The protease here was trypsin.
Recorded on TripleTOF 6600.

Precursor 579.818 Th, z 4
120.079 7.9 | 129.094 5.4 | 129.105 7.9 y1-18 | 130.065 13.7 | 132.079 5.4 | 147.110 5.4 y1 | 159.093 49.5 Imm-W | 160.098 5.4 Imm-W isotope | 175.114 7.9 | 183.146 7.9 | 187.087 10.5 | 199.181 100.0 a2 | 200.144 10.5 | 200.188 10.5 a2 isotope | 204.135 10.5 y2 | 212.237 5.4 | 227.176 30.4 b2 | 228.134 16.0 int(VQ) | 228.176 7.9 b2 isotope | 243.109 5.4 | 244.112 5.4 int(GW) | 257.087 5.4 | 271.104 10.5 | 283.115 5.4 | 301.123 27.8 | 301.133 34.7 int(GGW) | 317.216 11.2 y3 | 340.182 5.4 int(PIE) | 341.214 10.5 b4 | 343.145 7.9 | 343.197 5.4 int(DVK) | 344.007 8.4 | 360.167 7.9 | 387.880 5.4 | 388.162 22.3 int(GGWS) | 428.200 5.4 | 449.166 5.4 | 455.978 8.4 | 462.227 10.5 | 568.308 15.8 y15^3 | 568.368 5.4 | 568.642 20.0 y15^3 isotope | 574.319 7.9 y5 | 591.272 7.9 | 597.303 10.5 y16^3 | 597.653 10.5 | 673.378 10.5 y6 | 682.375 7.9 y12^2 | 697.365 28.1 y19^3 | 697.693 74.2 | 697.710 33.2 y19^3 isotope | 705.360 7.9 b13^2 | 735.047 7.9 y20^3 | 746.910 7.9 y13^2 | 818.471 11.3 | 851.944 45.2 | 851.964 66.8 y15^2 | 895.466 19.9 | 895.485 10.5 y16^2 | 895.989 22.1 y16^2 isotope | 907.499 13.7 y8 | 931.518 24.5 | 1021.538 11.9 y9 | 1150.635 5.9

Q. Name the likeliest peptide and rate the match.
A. LLGGWSPIEDVKNPHVQEIGK (very strong)

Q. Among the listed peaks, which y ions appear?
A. y1, y2, y3, y5, y6, y8, y9, y12, y13, y15, y16, y19 and y20.